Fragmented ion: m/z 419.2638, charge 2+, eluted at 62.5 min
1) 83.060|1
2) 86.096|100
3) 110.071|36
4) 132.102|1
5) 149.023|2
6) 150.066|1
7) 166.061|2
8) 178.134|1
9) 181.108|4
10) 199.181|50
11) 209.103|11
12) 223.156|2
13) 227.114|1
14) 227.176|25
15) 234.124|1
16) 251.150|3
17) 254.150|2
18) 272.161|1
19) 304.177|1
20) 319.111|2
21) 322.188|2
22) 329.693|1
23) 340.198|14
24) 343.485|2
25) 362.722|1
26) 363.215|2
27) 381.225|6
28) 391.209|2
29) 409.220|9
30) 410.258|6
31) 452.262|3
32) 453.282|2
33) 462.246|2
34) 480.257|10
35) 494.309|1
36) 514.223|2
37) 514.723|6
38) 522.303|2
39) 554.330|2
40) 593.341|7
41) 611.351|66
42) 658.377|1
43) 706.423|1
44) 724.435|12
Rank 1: LLGTIHAL 85%; ILASLHAL 15%
Modifications: none | Mass error: +1.3 ppm | Neutral mass: 836.513 Da
Marked peaks, assuming the first:
* 86.096 = L/I immonium
* 110.071 = H immonium
* 132.102 = y1
* 181.108 = HA-CO internal
* 199.181 = a2
* 209.103 = HA internal
* 223.156 = IH-CO internal
* 227.176 = b2
* 251.150 = IH internal
* 254.150 = LGT-H2O internal
* 272.161 = LGT internal
* 322.188 = y3-H2O
* 340.198 = y3
* 362.722 = y7^2+
* 409.220 = GTIH internal
* 410.258 = p-H2O^2+
* 453.282 = y4
* 554.330 = y5
* 593.341 = y6-H2O
* 611.351 = y6
* 706.423 = b7
* 724.435 = y7

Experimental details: Sampled organism(s): Homo sapiens. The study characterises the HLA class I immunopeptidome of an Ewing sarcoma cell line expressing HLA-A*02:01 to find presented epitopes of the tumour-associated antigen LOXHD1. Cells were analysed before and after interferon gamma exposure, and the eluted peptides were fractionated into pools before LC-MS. No digest: the peptides were measured without adding a protease. Spectra were recorded on Orbitrap Fusion using HCD fragmentation.